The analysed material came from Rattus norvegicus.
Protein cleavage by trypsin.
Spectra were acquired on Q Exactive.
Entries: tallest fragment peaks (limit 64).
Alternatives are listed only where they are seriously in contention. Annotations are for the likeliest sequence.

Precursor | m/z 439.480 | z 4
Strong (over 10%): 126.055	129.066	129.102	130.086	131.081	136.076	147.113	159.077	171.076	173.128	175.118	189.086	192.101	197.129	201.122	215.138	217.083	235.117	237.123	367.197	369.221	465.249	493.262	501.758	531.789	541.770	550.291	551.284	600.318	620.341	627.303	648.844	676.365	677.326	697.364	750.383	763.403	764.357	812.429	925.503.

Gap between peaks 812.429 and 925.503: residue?
The peaks are 113.074 apart, matching leucine or isoleucine (L/I) with residue mass 113.084.

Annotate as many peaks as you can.
y3: 369.221
y5: 627.303
y7: 812.429
y8: 925.503
y9++: 531.789
y10++: 600.318
y11++: 648.844
y12++: 697.364
y12+++: 465.249
a2: 237.123
immonium Y: 136.076

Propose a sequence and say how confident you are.
1. YTPPPHHLGKEEPRP (confidence 0.99)

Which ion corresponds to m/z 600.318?
Peak m/z 600.318 -> y10++: the last 10 residues (HHLGKEEPRP), charge 2+.

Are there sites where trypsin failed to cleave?
1 altogether: after K10.

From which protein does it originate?
NADH dehydrogenase [ubiquinone] iron-sulfur protein 5 (rCG_31129, A6IS32), residues 132 to 146 (shared; other genes: 1).

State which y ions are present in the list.
y3, y5, y7, y8, y9, y10, y11 and y12.